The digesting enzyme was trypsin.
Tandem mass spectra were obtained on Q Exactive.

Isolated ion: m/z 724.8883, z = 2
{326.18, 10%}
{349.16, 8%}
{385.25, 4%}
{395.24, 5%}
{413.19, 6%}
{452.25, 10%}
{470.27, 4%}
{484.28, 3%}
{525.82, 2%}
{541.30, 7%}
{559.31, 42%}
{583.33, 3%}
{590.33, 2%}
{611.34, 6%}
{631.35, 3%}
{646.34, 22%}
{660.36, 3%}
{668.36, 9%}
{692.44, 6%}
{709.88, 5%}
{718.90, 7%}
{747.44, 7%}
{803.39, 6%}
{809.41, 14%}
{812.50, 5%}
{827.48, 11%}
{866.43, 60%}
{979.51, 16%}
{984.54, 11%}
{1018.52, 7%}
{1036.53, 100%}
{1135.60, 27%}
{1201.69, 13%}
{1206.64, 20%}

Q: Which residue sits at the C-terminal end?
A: The residue is lysine (K).

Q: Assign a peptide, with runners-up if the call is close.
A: ELAVGLGYSPLDSK
Probability correct: 99%

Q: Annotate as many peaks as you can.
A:
452.25 b5-H2O
541.30 y5-H2O
559.31 y5
646.34 y6
809.41 y7
866.43 y8
979.51 y9
1018.52 y10-H2O
1036.53 y10
1135.60 y11
1206.64 y12